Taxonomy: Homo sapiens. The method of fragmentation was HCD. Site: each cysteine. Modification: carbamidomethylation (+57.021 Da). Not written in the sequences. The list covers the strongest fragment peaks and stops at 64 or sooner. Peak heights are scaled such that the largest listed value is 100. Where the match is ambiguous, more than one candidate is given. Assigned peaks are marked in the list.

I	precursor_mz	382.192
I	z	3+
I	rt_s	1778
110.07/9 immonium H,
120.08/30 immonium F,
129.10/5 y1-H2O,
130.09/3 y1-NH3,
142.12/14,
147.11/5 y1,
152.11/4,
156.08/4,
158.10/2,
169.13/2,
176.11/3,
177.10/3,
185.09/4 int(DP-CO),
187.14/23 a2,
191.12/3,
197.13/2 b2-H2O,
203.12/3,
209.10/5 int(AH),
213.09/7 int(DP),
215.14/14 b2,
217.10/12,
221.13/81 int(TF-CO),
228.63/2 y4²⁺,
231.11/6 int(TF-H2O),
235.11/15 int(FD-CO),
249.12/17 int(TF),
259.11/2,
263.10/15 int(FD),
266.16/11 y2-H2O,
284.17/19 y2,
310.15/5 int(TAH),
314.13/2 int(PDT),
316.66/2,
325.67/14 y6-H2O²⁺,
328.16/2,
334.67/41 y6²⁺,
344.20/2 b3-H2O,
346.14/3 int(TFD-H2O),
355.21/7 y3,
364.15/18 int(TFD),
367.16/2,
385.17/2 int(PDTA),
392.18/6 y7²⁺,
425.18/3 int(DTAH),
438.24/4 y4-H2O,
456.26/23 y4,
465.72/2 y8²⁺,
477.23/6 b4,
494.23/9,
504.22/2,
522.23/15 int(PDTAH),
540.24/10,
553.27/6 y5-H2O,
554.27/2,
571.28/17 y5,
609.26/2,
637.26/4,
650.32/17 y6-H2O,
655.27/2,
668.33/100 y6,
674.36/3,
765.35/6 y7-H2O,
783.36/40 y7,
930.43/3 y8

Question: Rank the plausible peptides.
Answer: ITFDPDTAHK
Chance of being right: 99%